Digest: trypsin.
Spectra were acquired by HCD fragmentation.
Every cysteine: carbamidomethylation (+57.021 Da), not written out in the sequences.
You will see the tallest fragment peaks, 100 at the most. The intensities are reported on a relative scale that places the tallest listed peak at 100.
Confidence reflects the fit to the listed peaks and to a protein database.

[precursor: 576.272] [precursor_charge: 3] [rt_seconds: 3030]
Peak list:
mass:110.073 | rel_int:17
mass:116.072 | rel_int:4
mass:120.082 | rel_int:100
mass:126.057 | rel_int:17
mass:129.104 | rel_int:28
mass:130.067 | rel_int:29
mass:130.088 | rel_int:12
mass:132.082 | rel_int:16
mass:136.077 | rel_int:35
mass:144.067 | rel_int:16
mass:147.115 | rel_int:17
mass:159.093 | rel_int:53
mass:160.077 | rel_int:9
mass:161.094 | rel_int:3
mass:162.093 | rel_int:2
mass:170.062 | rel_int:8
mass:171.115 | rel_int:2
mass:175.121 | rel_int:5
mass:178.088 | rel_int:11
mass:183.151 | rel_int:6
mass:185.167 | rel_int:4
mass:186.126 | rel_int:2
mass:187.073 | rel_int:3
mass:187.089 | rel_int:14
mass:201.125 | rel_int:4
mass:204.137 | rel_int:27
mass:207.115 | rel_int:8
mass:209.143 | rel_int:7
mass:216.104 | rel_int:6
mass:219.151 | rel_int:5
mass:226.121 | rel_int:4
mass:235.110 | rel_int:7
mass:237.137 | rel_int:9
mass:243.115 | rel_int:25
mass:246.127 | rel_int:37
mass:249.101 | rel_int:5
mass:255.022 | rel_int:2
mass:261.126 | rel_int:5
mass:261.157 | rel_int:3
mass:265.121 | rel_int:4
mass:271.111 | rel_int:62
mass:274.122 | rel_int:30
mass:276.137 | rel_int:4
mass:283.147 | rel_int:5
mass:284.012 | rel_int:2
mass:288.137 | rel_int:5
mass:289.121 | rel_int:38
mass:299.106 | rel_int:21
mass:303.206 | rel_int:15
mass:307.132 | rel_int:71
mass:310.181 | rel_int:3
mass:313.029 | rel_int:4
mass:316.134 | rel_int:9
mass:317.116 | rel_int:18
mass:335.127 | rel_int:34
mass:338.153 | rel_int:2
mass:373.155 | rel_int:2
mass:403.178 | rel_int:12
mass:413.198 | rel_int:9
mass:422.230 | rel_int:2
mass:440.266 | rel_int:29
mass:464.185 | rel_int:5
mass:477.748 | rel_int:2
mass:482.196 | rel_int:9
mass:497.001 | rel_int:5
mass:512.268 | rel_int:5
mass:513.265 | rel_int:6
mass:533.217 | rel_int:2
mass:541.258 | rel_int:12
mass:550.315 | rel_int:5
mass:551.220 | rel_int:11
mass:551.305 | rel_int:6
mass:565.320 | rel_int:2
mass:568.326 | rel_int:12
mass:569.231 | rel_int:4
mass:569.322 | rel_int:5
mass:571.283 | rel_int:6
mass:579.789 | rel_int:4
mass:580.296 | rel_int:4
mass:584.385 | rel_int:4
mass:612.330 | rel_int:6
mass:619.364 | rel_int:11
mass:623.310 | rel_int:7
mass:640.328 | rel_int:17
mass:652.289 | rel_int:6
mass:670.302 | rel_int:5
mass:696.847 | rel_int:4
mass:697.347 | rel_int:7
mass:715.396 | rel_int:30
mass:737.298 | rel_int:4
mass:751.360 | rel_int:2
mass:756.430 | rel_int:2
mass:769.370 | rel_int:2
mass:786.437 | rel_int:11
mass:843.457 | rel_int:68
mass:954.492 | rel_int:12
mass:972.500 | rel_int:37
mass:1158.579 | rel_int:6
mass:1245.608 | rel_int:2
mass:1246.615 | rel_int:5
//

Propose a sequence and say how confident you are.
{"(ac)-EYFSWEGAFQHVGK": 0.99}

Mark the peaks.
m/z 110.07: H immonium
m/z 120.08: F immonium
m/z 129.10: y1-18
m/z 130.09: y1-17
m/z 136.08: Y immonium
m/z 144.07: a1
m/z 147.12: y1
m/z 159.09: W immonium
m/z 186.13: y2-18
m/z 187.07: int EG
m/z 204.14: y2
m/z 207.12: int FS-28
m/z 209.14: int HV-28
m/z 235.11: int FS
m/z 237.14: int HV
m/z 246.13: int SW-28
m/z 274.12: int SW
m/z 276.14: int FQ
m/z 288.14: int WE-28
m/z 303.21: y3
m/z 307.13: a2
m/z 316.13: int WE
m/z 317.12: b2-18
m/z 335.13: b2
m/z 373.16: int WEG
m/z 413.20: int FQH
m/z 422.23: y8^2
m/z 440.27: y4
m/z 464.19: b3-18
m/z 477.75: y9-18^2
m/z 482.20: b3
m/z 512.27: int FQHV
m/z 551.22: b4-18
m/z 551.31: y5-17
m/z 568.33: y5
m/z 569.23: b4
m/z 571.28: y10-17^2
m/z 579.79: y10^2
m/z 580.30: y10^2 M+1
m/z 623.31: y11^2
m/z 696.85: y12^2
m/z 697.35: y12^2 M+1
m/z 715.40: y6
m/z 737.30: b5-18
m/z 769.37: y13-18^2
m/z 786.44: y7
m/z 843.46: y8
m/z 954.49: y9-18
m/z 972.50: y9
m/z 1158.58: y10
m/z 1245.61: y11

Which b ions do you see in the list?
b2, b3 and b4.

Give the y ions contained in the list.
y1, y2, y3, y4, y5, y6, y7, y8, y9, y10, y11 and y12.

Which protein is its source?
Elongation factor 1-gamma (EEF1G, P26641), residues 415 to 428.

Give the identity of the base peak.
The ion observed at m/z 120.082 is F immonium. It represents the immonium ion of phenylalanine.